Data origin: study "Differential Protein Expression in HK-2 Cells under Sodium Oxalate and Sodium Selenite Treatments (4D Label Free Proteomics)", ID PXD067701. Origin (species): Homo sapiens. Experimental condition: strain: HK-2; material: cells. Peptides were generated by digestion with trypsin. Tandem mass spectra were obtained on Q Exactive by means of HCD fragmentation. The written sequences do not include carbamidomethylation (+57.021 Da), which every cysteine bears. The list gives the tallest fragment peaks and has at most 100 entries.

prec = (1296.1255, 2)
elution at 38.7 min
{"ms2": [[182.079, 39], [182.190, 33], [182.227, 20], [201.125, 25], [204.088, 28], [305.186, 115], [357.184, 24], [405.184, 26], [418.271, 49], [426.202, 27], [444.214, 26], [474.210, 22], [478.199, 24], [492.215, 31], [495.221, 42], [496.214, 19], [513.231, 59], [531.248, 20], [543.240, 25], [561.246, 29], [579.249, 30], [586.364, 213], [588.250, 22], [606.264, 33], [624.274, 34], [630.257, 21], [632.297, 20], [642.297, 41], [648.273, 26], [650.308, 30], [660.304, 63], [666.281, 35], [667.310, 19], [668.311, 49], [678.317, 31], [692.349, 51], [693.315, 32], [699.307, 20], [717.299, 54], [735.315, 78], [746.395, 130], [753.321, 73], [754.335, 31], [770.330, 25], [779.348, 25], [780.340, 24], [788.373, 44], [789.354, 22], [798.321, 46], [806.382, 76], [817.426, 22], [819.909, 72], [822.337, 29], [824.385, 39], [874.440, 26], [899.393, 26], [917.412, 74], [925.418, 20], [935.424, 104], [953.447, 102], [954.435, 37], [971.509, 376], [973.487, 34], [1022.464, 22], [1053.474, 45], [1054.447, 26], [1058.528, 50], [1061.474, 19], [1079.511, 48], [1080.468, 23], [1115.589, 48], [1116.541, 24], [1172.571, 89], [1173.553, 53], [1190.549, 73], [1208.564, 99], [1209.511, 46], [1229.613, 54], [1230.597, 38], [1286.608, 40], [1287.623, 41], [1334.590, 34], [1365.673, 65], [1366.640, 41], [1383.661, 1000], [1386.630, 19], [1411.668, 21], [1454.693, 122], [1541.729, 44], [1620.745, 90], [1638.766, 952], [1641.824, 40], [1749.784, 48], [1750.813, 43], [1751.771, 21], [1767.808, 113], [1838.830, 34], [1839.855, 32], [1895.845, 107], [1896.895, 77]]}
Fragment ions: y16 (1383.661), y19 (1638.766), y10 (971.509), y6 (586.364), y7 (746.395), y17 (1454.693), y3 (305.186), y20 (1767.808), b10-H2O (935.424), b10 (953.447), b13 (1208.564), b19 (1620.745), y13 (1172.571), b9-H2O (806.382), b13-H2O (1190.549), y19^2 (819.909), y16-H2O (1365.673), y14 (1229.613), y16^2 (692.349), y11 (1058.528), y4 (418.271), y18 (1541.729), y20-NH3 (1750.813), y16-NH3 (1366.640), p-NH3^2 (1287.623), y15 (1286.608), b9 (824.385), b7-H2O (678.317), y9 (874.440), b5-H2O (444.214), b2 (201.125), b4-H2O (357.184), y8 (817.426), b6-H2O (531.248)
Ranking:
- SISSSSFGAEPSAPGGGGSPGACPALGTK, 99%
Elemental formula: C108H171N31O41S
Calculated monoisotopic mass: 2590.1969 Da
Matched intensity: 65%
Backbone bonds with an ion: 17 of 28
Precursor neutral mass: 2590.236 Da
Stretches of unproven order: S1-I2, S3-A9, P24-A25, G27-K29